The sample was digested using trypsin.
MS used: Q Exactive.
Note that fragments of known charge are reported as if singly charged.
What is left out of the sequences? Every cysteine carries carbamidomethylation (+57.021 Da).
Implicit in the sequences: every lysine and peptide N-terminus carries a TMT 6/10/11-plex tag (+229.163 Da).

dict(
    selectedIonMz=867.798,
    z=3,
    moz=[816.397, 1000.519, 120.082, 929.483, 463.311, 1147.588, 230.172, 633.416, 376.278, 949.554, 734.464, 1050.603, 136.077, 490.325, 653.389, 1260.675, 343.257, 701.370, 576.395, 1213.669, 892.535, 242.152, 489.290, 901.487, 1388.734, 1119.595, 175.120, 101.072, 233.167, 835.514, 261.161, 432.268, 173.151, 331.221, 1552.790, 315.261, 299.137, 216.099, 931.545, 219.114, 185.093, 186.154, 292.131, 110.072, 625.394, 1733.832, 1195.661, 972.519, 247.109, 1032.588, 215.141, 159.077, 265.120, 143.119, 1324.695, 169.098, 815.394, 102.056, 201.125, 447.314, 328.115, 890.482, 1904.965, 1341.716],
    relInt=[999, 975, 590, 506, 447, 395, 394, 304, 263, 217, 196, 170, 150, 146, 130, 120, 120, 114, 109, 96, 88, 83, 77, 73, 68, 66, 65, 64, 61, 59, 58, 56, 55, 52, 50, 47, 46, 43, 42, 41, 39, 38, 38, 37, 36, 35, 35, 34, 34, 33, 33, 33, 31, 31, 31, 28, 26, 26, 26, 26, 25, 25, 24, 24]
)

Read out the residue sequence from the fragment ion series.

Converting the precursor at m/z 867.798 (3+) to neutral mass gives 2600.372 Da.

y series | from C-terminus | start H2O + H+ (19.018):
y1 376.278: +357.260 = K(+229.16)
y2 463.311: +87.033 = S
y3 576.395: +113.084 = L/I
y4 633.416: +57.021 = G
y5 734.464: +101.048 = T
y6 835.514: +101.050 = T
y7 892.535: +57.021 = G
y8 949.554: +57.019 = G
y9 1050.603: +101.049 = T
y10 1213.669: +163.066 = Y
y11 1341.716: +128.047 = Q
Mass difference, last y ion to MH+: 1259.66 = a gap of unknown composition

We read the b series from the N-terminus, starting from a proton (1.007):
b1 331.221: +330.214 = T with the terminal +229.16
b2 432.268: +101.047 = T
b3 489.290: +57.022 = G
b5 701.370: +212.080 = a mass that would fit D + P
b6 816.397: +115.027 = D
b7 929.483: +113.086 = L/I
b8 1000.519: +71.036 = A
b9 1147.588: +147.069 = F
b10 1260.675: +113.087 = L/I
b11 1388.734: +128.059 = Q

That gives TTG(212.080 Da)DLAFLQYTGGTTGLSK; these steps do not settle the rest. Leu and Ile weigh the same, so both are written L.

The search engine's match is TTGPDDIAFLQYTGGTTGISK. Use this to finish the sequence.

212.080 = PD (calculated 212.080)
Total: 2600.374 Da calculated, 2600.372 Da from the precursor.

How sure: confident, 99%
Peak annotations:
ion	m/z
imm. Q	101.072
imm. F	120.082
imm. Y	136.077
int(TG)	159.077
int(IS)	201.125
int(TGG)	216.099
int(AF)	219.114
whole tag	230.172
int(FL-CO)	233.167
int(LQ)	242.152
int(YT-H2O)	247.109
int(FL)	261.161
int(YT)	265.120
int(QY)	292.131
int(PDD)	328.115
b1	331.221
y1	376.278
b2	432.268
y2	463.311
b3	489.290
y3	576.395
y4	633.416
b5	701.370
y5	734.464
b6	816.397
y6	835.514
y7	892.535
a7	901.487
b7	929.483
y8-H2O	931.545
y8	949.554
a8	972.519
b8	1000.519
y9-H2O	1032.588
y9	1050.603
a9	1119.595
b9	1147.588
y10-H2O	1195.661
y10	1213.669
b10	1260.675
y11-NH3	1324.695
y11	1341.716
b11	1388.734